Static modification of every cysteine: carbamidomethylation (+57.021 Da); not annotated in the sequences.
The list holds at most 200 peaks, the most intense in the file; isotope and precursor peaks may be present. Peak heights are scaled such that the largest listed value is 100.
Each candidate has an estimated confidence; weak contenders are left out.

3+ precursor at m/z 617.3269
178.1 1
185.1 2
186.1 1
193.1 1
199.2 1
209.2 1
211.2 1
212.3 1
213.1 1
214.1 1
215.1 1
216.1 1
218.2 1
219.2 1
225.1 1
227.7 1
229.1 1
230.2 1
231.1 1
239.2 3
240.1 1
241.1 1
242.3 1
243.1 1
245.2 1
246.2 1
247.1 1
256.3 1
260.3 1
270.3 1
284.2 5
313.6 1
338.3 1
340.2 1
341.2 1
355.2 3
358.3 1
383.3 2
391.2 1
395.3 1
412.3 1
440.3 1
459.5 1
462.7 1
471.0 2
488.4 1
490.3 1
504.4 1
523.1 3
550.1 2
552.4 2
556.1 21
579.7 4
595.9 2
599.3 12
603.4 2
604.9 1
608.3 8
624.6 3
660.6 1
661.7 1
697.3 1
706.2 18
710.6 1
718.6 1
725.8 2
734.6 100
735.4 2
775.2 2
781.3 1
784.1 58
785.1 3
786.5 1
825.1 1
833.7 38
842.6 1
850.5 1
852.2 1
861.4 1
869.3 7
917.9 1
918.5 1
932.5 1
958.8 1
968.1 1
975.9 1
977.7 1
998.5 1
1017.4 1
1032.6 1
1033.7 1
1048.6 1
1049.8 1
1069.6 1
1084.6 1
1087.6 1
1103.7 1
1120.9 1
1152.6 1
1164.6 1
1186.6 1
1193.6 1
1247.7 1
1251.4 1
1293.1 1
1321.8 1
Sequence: IAVVGYGSQGHAHAQNLK
Assignment confidence: 99%
Mods: none
Monoisotopic mass: 1848.9595 Da
Error: -0.3 ppm
Explained intensity: 77%
Source protein: Ketol-acid reductoisomerase (NADP(+)) (ilvC, A6QIQ2)
Organism: Staphylococcus aureus
Order taken from the database: S8-K18
Fragment annotation: 284.2 b3; 355.2 a4; 523.1 y15 3+; 556.1 y16 3+; 579.7 y17 3+; 595.9 y11 2+; 603.4 b6; 624.6 y12 2+; 706.2 y13 2+; 734.6 y14 2+; 784.1 y15 2+; 833.7 y16 2+; 869.3 y17 2+

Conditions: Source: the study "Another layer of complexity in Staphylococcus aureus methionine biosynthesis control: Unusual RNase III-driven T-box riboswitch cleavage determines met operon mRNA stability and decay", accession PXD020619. Sample organism: Staphylococcus aureus subsp. aureus str. Newman. Sample details: strain: Newman; material: cells; medium: chemically defined medium without methionine; treatment: methionine addition after methionine deprivation; dose: 10 mM methionine. Digestion: trypsin. Fragment m/z values are accurate only to about 0.5.